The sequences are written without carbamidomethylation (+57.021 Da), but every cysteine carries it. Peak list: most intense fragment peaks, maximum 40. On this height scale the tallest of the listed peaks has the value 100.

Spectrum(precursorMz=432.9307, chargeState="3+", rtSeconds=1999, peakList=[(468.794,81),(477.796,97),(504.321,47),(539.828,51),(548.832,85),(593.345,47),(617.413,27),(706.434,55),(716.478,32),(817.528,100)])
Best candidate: SIAAHTVILLMK [confident]
Modified residues: none | Formula: C59H105N15O15S | Backbone bonds with an ion: 6 of 11 | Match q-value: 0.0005 | Neutral mass: 1295.770 Da
Ions assigned:
504.321 → y4
617.413 → y5
716.478 → y6
817.528 → y7
477.796 → y8^2
548.832 → y10^2
468.794 → y8-18^2
539.828 → y10-18^2

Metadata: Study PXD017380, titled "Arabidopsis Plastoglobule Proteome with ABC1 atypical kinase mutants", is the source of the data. Derived from Arabidopsis thaliana. Proteolysis: trypsin. Analysis was carried out on Q Exactive.